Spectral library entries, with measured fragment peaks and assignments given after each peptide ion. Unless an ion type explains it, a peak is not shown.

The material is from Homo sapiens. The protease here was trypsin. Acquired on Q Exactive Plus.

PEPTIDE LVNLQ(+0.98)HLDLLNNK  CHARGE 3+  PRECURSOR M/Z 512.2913
129.102 / 32% = y1-H2O | 130.085 / 7% = y1-NH3 | 147.113 / 11% = y1 | 185.165 / 100% = a2 | 200.139 / 28% = internal NL-CO |
213.159 / 17% = b2 | 214.118 / 11% = internal VN | 228.134 / 13% = internal NL | 244.129 / 10% = y2-NH3 | 251.151 / 6% = internal HL |
261.155 / 26% = y2 | 327.202 / 6% = b3 | 358.173 / 7% = y3-NH3 | 366.177 / 6% = internal HLD | 375.198 / 14% = y3 |
479.260 / 7% = internal HLDL | 483.771 / 21% = y8(2+) | 488.280 / 10% = y4 | 494.234 / 8% = internal NLQ(+0.98)H | 539.286 / 10% = y9-H2O(2+) |
548.291 / 6% = y9(2+) | 653.340 / 12% = y11-NH3(2+) | 661.858 / 19% = y11(2+) | 711.391 / 7% = y12(2+) | 716.392 / 21% = y6 |
829.476 / 20% = y7 | 1095.580 / 7% = y9
ID confidence: near certain